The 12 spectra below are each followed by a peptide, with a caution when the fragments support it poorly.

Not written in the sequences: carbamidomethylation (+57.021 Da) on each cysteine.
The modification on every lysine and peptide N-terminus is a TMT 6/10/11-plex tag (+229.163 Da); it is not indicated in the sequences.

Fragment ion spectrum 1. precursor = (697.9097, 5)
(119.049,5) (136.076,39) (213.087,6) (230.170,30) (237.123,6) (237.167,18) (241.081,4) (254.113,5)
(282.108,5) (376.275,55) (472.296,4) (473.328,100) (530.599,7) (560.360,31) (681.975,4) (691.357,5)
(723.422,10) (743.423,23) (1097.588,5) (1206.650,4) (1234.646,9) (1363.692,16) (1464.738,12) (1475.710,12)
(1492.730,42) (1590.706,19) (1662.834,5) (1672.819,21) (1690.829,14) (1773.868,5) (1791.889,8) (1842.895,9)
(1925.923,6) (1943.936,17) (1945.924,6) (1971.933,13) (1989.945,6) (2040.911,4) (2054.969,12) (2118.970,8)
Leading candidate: IERDS[+79.9663]REHEEPTTS[+79.9663]EM[+15.9949]AEETYSPK (prob. 50%) or IERDS[+79.9663]REHEEPTTSEM[+15.9949]AEET[+79.9663]YSPK (prob. 20%) or IERDS[+79.9663]REHEEPTT[+79.9663]SEM[+15.9949]AEETYSPK (prob. 15%) or IERDS[+79.9663]REHEEPT[+79.9663]TSEM[+15.9949]AEETYSPK (prob. 10%)
These differ only in where the modification sits.
Species: Homo sapiens
Ion assignments for the first candidate: y1 = 376.275; y2 = 473.328; y2^2+ = 237.167; y3 = 560.360; y4 = 723.422; b2 = 472.296; b4 = 743.423; b10 = 1590.706; b7-H3PO4 = 1097.588; b8-H3PO4 = 1234.646; b9-H3PO4 = 1363.692; b10-H3PO4 = 1492.730; b12-H3PO4 = 1690.829; b13-H3PO4 = 1791.889; immonium Y = 136.076; cleaved tag = 230.170

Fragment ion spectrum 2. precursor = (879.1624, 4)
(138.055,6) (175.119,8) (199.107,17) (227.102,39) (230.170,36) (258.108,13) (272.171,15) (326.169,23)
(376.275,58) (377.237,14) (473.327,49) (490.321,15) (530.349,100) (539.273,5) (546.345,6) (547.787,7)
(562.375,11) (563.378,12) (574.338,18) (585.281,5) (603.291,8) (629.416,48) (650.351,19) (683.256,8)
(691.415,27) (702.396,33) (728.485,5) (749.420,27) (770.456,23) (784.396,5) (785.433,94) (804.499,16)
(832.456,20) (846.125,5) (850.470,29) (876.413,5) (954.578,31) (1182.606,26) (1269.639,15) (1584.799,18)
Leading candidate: TGSVQT[+79.9663]PPDLES[+79.9663]SEEVDAAEGAPEVVGPK (prob. 45%) or TGSVQT[+79.9663]PPDLESS[+79.9663]EEVDAAEGAPEVVGPK (prob. 45%)
These differ only in where the modification sits.
Species: Homo sapiens
Ion assignments for the first candidate: y1 = 376.275; y2 = 473.327; y3 = 530.349; y4 = 629.416; y5 = 728.485; y7 = 954.578; b4 = 574.338; b5 = 702.396; b6-H3PO4 = 785.433; a4 = 546.345; int. PE-CO = 199.107; int. PE = 227.102; int. DAA = 258.108; int. PDL = 326.169; cleaved tag = 230.170

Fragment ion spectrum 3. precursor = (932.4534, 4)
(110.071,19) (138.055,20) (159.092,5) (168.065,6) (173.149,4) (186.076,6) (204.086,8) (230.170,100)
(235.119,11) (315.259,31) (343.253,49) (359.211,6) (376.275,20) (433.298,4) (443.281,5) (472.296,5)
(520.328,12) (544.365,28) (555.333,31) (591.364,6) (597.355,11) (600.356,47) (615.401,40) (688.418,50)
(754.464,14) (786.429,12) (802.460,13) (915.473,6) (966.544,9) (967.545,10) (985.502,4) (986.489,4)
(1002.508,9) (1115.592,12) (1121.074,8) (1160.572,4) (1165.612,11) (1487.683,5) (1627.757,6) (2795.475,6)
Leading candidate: EIQWESLTTS[+79.9663]AAEGAHPSPLM[+15.9949]PHENPASGK (prob. 35%) or EIQWESLTT[+79.9663]SAAEGAHPSPLM[+15.9949]PHENPASGK (prob. 25%) or EIQWESLTTSAAEGAHPS[+79.9663]PLM[+15.9949]PHENPASGK (prob. 20%) or EIQWESLT[+79.9663]TSAAEGAHPSPLM[+15.9949]PHENPASGK (prob. 15%)
These differ only in where the modification sits.
Species: Homo sapiens
Ion assignments for the first candidate: y1 = 376.275; y2 = 433.298; y3 = 520.328; y4 = 591.364; y5 = 688.418; y6 = 802.460; y9 = 1165.612; y17^2+ = 986.489; b1 = 359.211; b2 = 472.296; b3 = 600.356; b4 = 786.429; b5 = 915.473; b6 = 1002.508; b7 = 1115.592; immonium H = 110.071; immonium W = 159.092; cleaved tag = 230.170

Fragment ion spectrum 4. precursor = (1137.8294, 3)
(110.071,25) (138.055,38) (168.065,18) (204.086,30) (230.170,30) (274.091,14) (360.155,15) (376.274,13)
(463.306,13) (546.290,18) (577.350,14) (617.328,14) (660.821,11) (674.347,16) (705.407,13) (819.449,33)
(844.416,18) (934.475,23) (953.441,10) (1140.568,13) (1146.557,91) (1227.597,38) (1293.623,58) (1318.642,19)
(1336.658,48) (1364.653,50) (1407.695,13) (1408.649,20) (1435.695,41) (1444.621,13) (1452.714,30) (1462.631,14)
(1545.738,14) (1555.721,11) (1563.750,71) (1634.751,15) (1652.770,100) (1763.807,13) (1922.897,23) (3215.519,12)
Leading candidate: MGQAGS[+79.9663]TISNS[+79.9663]HAQPFDFPDDNQNSK (prob. 30%) or MGQAGS[+79.9663]TIS[+79.9663]NSHAQPFDFPDDNQNSK (prob. 25%) or MGQAGST[+79.9663]ISNS[+79.9663]HAQPFDFPDDNQNSK (prob. 20%) or MGQAGST[+79.9663]IS[+79.9663]NSHAQPFDFPDDNQNSK (prob. 15%)
These differ only in where the modification sits.
Species: Homo sapiens
Ion assignments for the first candidate: y1 = 376.274; y2 = 463.306; y3 = 577.350; y4 = 705.407; y5 = 819.449; y6 = 934.475; y8 = 1146.557; y9 = 1293.623; y10 = 1408.649; y11 = 1555.721; y12 = 1652.770; b3 = 546.290; b4 = 617.328; b5 = 674.347; y12-H2O = 1634.751; y13-NH3 = 1763.807; b7-H3PO4 = 844.416; b12-H3PO4 = 1462.631; int. PFD = 360.155; immonium H = 110.071; cleaved tag = 230.170

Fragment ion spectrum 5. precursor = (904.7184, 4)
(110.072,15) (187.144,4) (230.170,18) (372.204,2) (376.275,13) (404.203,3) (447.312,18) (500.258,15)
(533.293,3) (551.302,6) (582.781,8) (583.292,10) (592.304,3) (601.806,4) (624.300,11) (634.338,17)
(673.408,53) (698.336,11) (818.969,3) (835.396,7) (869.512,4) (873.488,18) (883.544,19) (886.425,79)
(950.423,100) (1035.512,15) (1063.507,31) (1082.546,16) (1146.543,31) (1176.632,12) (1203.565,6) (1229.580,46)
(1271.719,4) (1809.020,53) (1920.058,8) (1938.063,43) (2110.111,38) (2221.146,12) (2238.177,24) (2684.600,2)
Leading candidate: SFSM[+15.9949]HDLTTIQGDEPVGQRPYQPLPEAK (prob. 99%)
Mass error: +0.0 ppm | Cleavages seen: 15 of 27 | Species: Homo sapiens | Order taken from the database: S1-S3, T9-I10, G12-D13, P15-R19, P20-Q22, P23-L24, P25-E26
Ion assignments: y1 = 376.275; y2 = 447.312; y4 = 673.408; y6 = 883.544; y9 = 1271.719; y14 = 1809.020; y15 = 1938.063; y17 = 2110.111; y18 = 2238.177; b3 = 551.302; b4 = 698.336; b5 = 835.396; b6 = 950.423; b7 = 1063.507; b8^2+ = 582.781; y15-H2O = 1920.058; y18-NH3 = 2221.146; b3-H2O = 533.293; b4-CH4SO = 634.338; b6-CH4SO = 886.425; b8-H2O = 1146.543; b9-H2O^2+ = 624.300; a7 = 1035.512; immonium H = 110.072; cleaved tag = 230.170

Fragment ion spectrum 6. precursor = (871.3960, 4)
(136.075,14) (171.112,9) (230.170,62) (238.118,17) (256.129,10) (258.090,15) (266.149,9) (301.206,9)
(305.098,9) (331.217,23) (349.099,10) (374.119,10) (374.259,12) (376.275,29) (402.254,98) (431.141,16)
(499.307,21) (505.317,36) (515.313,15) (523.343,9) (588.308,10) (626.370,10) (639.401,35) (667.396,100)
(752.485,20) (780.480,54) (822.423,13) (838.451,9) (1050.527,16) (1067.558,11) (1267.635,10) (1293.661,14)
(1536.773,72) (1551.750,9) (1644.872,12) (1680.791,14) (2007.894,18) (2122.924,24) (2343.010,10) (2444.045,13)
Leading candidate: TAPPALPTGYDSEEEEESRPM[+15.9949]SY[+79.9663]DEK (prob. 20%) or TAPPALPTGYDSEEEEESRPM[+15.9949]S[+79.9663]YDEK (prob. 15%) or TAPPALPTGY[+79.9663]DSEEEEESRPM[+15.9949]SYDEK (prob. 15%) or TAPPALPTGYDS[+79.9663]EEEEESRPM[+15.9949]SYDEK (prob. 15%) or something else (prob. 35%)
These differ only in where the modification sits.
Ion assignments for the first candidate: y1 = 376.275; y2 = 505.317; b1 = 331.217; b2 = 402.254; b3 = 499.307; b5 = 667.396; b6 = 780.480; a2 = 374.259; a5 = 639.401; a6 = 752.485; int. PTG-H2O = 238.118; int. PTG = 256.129; int. APP = 266.149; immonium Y = 136.075; cleaved tag = 230.170

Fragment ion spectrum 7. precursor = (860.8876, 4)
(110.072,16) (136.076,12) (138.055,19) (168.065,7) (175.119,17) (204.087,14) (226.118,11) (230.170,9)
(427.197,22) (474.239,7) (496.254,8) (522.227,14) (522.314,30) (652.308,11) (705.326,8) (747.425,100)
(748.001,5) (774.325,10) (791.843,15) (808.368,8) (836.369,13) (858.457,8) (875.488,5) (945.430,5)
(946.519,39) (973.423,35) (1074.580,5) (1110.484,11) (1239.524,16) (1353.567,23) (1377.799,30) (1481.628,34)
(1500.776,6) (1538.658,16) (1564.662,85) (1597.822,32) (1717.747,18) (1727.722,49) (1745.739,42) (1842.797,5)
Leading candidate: EDSSGMHHENQTYPPYS[+79.9663]PQAQPQPIHR (prob. 99%)
Mass error: -0.9 ppm | Cleavages seen: 17 of 26 | Species: Homo sapiens | Order taken from the database: E1-D2, S3-G5, P15-P18, P22-Q23, P24-H26
Ion assignments: y1 = 175.119; y4 = 522.314; y6 = 747.425; y7 = 875.488; y8 = 946.519; y9 = 1074.580; b2 = 474.239; b5 = 705.326; b6 = 836.369; b7 = 973.423; b8 = 1110.484; b9 = 1239.524; b10 = 1353.567; b11 = 1481.628; b12^2+ = 791.843; b13 = 1745.739; b14 = 1842.797; y7-NH3 = 858.457; y13-H3PO4 = 1500.776; y14-H3PO4 = 1597.822; b12-H2O = 1564.662; b13-H2O = 1727.722; a6 = 808.368; a7 = 945.430; a13 = 1717.747; int. PQ = 226.118; immonium H = 110.072; immonium Y = 136.076; cleaved tag = 230.170

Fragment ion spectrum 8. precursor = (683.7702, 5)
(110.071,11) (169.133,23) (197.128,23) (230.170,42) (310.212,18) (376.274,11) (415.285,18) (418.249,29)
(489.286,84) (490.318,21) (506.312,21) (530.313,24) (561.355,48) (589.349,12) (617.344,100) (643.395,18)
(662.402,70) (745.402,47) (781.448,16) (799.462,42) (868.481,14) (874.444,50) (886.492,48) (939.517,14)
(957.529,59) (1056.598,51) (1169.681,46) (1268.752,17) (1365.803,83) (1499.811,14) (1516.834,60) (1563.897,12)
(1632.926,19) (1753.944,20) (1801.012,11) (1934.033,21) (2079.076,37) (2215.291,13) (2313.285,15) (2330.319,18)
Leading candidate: STAQQELDGKPAS[+79.9663]PTPVIVASHTANK (prob. 90%) or STAQQELDGKPASPT[+79.9663]PVIVASHTANK (prob. 10%)
These differ only in where the modification sits.
Mass error: -0.5 ppm | Cleavages seen: 19 of 25 | Species: Homo sapiens | Order taken from the database: S1-T2, L7-D8, G9-K10, P11-S13, P14-T15
Ion assignments for the first candidate: y1 = 376.274; y2 = 490.318; y3 = 561.355; y4 = 662.402; y5 = 799.462; y6 = 886.492; y7 = 957.529; y8 = 1056.598; y9 = 1169.681; y10 = 1268.752; y11 = 1365.803; y13 = 1563.897; y18 = 2313.285; b2 = 418.249; b3 = 489.286; b4 = 617.344; b5 = 745.402; b6 = 874.444; b10 = 1516.834; y5-H2O = 781.448; y6-H2O = 868.481; y7-H2O = 939.517; y14-H3PO4 = 1632.926; y16-H3PO4 = 1801.012; y18-H3PO4 = 2215.291; y19-H3PO4 = 2330.319; b10-NH3 = 1499.811; b13-H3PO4 = 1753.944; a4 = 589.349; int. PV-CO = 169.133; int. PV = 197.128; int. PVI = 310.212; int. GK = 415.285; int. DGK = 530.313; int. LDGK = 643.395; immonium H = 110.071; cleaved tag = 230.170

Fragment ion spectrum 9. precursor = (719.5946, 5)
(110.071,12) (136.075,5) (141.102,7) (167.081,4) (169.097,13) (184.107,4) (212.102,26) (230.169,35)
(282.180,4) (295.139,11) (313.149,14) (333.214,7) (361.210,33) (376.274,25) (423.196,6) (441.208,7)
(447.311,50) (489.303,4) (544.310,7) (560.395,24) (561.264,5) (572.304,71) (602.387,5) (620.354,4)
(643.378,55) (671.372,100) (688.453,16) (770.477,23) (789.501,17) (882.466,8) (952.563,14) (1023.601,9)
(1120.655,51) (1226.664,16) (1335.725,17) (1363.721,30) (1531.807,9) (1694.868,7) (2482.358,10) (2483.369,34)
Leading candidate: MPNVPNTQPAIMKPTEEHPAYTQIAK (prob. 99%)
Mass error: +0.3 ppm | Cleavages seen: 13 of 25 | Species: Homo sapiens | Order taken from the database: P2-N3, P5-N6, T7-Q8, P9-H18
Ion assignments: y1 = 376.274; y2 = 447.311; y3 = 560.395; y4 = 688.453; y5 = 789.501; y6 = 952.563; y7 = 1023.601; y8 = 1120.655; y18 = 2483.369; b1 = 361.210; b3 = 572.304; b4 = 671.372; b6 = 882.466; y9-H2O^2+ = 620.354; a1 = 333.214; a3 = 544.310; a4 = 643.378; int. PA-CO = 141.102; int. PA = 169.097; int. PN-CO = 184.107; int. PN = 212.102; int. PAI = 282.180; int. PNT-H2O = 295.139; int. PNT = 313.149; int. PNTQ = 441.208; int. MK = 489.303; int. PAYTQ = 561.264; int. IMK = 602.387; int. PAIMK = 770.477; immonium H = 110.071; immonium Y = 136.075; cleaved tag = 230.169

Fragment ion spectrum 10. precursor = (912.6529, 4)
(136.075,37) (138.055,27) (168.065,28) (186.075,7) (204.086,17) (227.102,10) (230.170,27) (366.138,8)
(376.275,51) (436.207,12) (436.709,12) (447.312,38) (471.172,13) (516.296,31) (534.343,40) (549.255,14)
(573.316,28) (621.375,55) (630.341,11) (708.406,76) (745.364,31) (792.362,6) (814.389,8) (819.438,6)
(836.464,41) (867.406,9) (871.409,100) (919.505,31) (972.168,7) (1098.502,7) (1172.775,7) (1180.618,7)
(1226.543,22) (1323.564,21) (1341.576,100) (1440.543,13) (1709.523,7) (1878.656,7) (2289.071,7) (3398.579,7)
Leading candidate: GTGAGGDS[+79.9663]GPEEDYLSLGAEACNFM[+15.9949]QSSSAK (prob. 90%)
Mass error: -0.6 ppm | Cleavages seen: 10 of 30 | Species: Homo sapiens | Order taken from the database: G1-A4, S8-M25
Ion assignments: y1 = 376.275; y2 = 447.312; y3 = 534.343; y4 = 621.375; y5 = 708.406; y6 = 836.464; b4 = 516.296; b5 = 573.316; b6 = 630.341; b7 = 745.364; y6-NH3 = 819.438; y7-CH4SO = 919.505; y9-CH4SO = 1180.618; b8-H3PO4 = 814.389; b9-H3PO4 = 871.409; b12-H3PO4 = 1226.543; b13-H3PO4 = 1341.576; int. PE = 227.102; int. PEED = 471.172; immonium Y = 136.075; cleaved tag = 230.170

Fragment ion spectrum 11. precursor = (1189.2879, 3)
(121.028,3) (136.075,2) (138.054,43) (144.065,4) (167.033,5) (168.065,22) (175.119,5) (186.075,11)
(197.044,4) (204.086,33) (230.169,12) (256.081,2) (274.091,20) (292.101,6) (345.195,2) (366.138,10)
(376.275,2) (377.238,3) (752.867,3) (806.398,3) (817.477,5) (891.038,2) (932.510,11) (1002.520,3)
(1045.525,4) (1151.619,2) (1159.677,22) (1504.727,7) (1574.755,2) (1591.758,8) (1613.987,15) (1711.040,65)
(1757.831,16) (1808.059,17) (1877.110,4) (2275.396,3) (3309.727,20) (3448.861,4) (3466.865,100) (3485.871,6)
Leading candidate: DKDDQEWESPS[+79.9663]PPKPTVFISGVIAR (prob. 90%)
Mass error: -1.5 ppm | Cleavages seen: 9 of 24 | Species: Homo sapiens | Order taken from the database: K2-D3, Q5-E8, P10-S11, P13-K14, P15-A24
Ion assignments: y1 = 175.119; y11 = 1159.677; y13 = 1613.987; y14 = 1711.040; b1 = 345.195; b3 = 817.477; b4 = 932.510; b8 = 1504.727; b8^2+ = 752.867; b9 = 1591.758; y16-H3PO4 = 1877.110; b11-H3PO4 = 1757.831; cleaved tag = 230.169

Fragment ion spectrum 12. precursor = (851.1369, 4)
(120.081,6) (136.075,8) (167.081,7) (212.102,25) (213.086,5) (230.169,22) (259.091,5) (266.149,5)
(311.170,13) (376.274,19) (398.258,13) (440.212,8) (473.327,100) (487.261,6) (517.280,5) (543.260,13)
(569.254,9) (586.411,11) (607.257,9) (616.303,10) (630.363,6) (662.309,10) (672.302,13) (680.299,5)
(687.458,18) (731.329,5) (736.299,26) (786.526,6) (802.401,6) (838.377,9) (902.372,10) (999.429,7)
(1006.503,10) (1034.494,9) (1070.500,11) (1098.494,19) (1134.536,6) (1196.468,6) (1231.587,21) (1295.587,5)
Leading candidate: VS[+79.9663]PSSTEADGELYVFNTPSGTSSVETQM[+15.9949]R (prob. 50%) or SDYCPFLCSSDSTYQACVTACEPPK (prob. 5%) or something else (prob. 45%)
More than one peptide fits the precursor and some of the fragments.
Ion assignments for the first candidate: y5 = 680.299; y12 = 1295.587; y4-CH4SO = 487.261; y5-CH4SO = 616.303; y7-CH4SO = 802.401; y11-CH4SO = 1134.536; y12-CH4SO = 1231.587; b2-H3PO4 = 398.258; b4-H2O = 662.309; immonium F = 120.081; immonium Y = 136.075; cleaved tag = 230.169

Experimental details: Taxon: Homo sapiens. Digestion of the proteins employed trypsin. Recorded on Q Exactive. The peak lists were processed by MaxQuant, which moves fragments of known charge to their 1+ m/z.